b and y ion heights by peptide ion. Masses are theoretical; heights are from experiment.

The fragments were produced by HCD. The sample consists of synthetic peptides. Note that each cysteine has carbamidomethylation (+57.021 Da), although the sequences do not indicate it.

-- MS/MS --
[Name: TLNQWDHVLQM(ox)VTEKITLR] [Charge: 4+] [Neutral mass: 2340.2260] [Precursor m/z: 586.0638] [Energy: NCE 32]
mz,Relative intensity,assignment
175.119,0.13,y1
215.139,0.40,b2
288.203,0.02,y2
315.719,0.05,y5²⁺
329.182,0.03,b3
389.251,0.08,y3
430.764,0.08,y7²⁺
448.206,0.02,b7²⁺
457.241,0.02,b4
480.298,0.03,y8²⁺
502.335,0.17,y4
528.636,0.05,y13³⁺
553.816,0.06,y9²⁺
566.978,0.03,y14³⁺
617.845,0.08,y10²⁺
629.005,0.12,y15³⁺
630.430,0.16,y5
671.691,0.08,y16³⁺
674.387,0.20,y11²⁺
709.705,1.00,y17³⁺
723.921,0.13,y12²⁺
747.400,0.13,y18³⁺
759.472,0.16,y6
792.451,0.14,y13²⁺
849.964,0.14,y14²⁺
860.520,0.28,y7
943.004,0.23,y15²⁺
959.588,0.12,y8
1106.624,0.03,y9

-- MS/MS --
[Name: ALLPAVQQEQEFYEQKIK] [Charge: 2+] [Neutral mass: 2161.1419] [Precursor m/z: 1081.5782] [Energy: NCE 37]
mz,Relative intensity,assignment
147.113,0.13,y1
185.128,1.00,b2
260.197,0.19,y2
298.213,0.15,b3
388.292,0.22,y3
395.265,0.08,b4
466.302,0.07,b5
516.350,0.25,y4
565.371,0.02,b6
645.393,0.22,y5
808.456,0.23,y6
932.976,0.06,y15²⁺
955.525,0.21,y7
1084.567,0.15,y8
1212.626,0.11,y9
1341.668,0.13,y10
1469.727,0.13,y11
1597.786,0.08,y12
1696.854,0.05,y13
1767.891,0.03,y14
1864.944,0.04,y15

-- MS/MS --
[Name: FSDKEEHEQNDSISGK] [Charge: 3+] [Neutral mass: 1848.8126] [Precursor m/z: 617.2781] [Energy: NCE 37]
mz,Relative intensity,assignment
147.113,0.31,y1
204.134,0.55,y2
235.108,0.18,b2
291.166,1.00,y3
350.135,0.03,b3
404.250,0.13,y4
437.190,0.13,b7²⁺
478.230,0.03,b4
491.282,0.25,y5
501.712,0.07,b8²⁺
557.760,0.13,y10²⁺
565.741,0.07,b9²⁺
606.309,0.12,y6
622.281,0.04,y11²⁺
622.763,0.06,b10²⁺
680.276,0.15,b11²⁺
686.802,0.07,y12²⁺
720.352,0.20,y7
723.792,0.11,b12²⁺
736.315,0.10,b6
750.850,0.14,y13²⁺
808.363,0.10,y14²⁺
848.411,0.12,y8
851.879,0.16,y15²⁺
873.374,0.10,b7
977.453,0.15,y9
1002.416,0.05,b8
1114.512,0.08,y10
1130.475,0.02,b9
1243.555,0.03,y11
1372.598,0.02,y12

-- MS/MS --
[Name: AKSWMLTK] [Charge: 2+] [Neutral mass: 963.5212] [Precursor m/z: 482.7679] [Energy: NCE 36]
mz,Relative intensity,assignment
147.113,0.38,y1
200.139,0.30,b2
248.160,0.63,y2
287.171,0.08,b3
361.245,0.48,y3
447.249,0.11,y7²⁺
492.285,0.39,y4
678.364,0.20,y5
765.396,1.00,y6
893.491,0.03,y7

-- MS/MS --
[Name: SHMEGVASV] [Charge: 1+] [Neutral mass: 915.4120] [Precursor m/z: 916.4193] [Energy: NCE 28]
mz,Relative intensity,assignment
225.098,0.41,b2
276.155,0.02,y3
356.139,0.42,b3
485.181,0.39,b4
542.203,0.41,b5
561.288,0.05,y6
641.271,1.00,b6
692.328,0.10,y7
712.308,0.67,b7
799.340,0.25,b8
829.387,0.06,y8